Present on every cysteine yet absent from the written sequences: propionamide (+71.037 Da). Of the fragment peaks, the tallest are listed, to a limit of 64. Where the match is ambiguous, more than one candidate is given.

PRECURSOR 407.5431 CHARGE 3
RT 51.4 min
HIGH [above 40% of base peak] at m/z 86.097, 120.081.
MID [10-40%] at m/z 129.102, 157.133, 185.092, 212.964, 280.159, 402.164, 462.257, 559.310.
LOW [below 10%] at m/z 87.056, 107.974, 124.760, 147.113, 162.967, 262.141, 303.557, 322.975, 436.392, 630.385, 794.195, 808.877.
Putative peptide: ASNEIFPSLDK (confidence 0.99)
Chemical formula: C54H85N13O19
Precursor error: -0.8 ppm
Bond coverage: 5 of 10
Protein: Mitochondrial amidoxime reducing component 2 (MTARC2, Q1LZH1)
Peaks accounted for:
147.113	y1
262.141	y2
462.257	y4
559.310	y5
280.159	y5(2+)
402.164	b4
129.102	y1-H2O
185.092	int PS
86.097	imm L/I
87.056	imm N
120.081	imm F

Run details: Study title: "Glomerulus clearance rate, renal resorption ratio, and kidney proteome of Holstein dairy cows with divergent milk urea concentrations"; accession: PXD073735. The sample was prepared from Bos taurus. Recorded for this sample: strain: German Holstein; material: kidney cortex and medulla; medium: total mixed ration, 15% crude protein. Protease for the digest: trypsin. Spectra from Q Exactive HF.